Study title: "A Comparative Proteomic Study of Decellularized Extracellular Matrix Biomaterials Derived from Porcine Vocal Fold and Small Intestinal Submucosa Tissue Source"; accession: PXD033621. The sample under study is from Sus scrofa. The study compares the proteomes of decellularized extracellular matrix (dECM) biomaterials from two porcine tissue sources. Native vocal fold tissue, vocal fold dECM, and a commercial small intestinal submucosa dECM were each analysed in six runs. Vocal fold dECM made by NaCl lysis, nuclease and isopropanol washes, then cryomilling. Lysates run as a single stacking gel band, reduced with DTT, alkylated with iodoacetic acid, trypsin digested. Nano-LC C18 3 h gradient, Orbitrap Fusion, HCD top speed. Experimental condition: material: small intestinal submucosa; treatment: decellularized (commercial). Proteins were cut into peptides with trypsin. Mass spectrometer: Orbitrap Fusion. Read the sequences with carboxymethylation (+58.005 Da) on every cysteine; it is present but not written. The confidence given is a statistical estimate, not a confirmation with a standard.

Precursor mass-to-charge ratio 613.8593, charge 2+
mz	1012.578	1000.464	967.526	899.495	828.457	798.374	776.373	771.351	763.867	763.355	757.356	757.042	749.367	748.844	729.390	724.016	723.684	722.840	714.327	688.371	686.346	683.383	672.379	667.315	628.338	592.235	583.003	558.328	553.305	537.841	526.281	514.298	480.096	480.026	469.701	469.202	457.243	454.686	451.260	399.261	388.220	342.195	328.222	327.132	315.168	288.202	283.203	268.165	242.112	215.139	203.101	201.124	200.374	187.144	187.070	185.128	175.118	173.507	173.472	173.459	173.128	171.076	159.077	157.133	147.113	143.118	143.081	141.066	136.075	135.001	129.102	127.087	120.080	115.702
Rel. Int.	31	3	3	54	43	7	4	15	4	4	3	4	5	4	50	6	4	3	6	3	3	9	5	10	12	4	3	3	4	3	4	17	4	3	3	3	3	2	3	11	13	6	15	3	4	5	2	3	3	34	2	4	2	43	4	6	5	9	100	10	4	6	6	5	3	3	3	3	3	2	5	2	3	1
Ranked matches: {"TLLAVTNPEIR": "99%"}
Mods: none; Chemical formula: C54H95N15O17; Calculated mass: 1225.7030 Da; Bond coverage: 8 of 10; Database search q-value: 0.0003; Order taken from the database: T1-L2, P8-E9
Peak annotations:
- internal LA-CO, 157.133
- internal VT-CO, 173.128
- y1, 175.118
- internal LA, 185.128
- a2, 187.144
- internal VT, 201.124
- b2, 215.139
- y2, 288.202
- internal VTN, 315.168
- b3, 328.222
- b4, 399.261
- y4, 514.298
- y5, 628.338
- y6, 729.390
- y7, 828.457
- y8, 899.495
- y9, 1012.578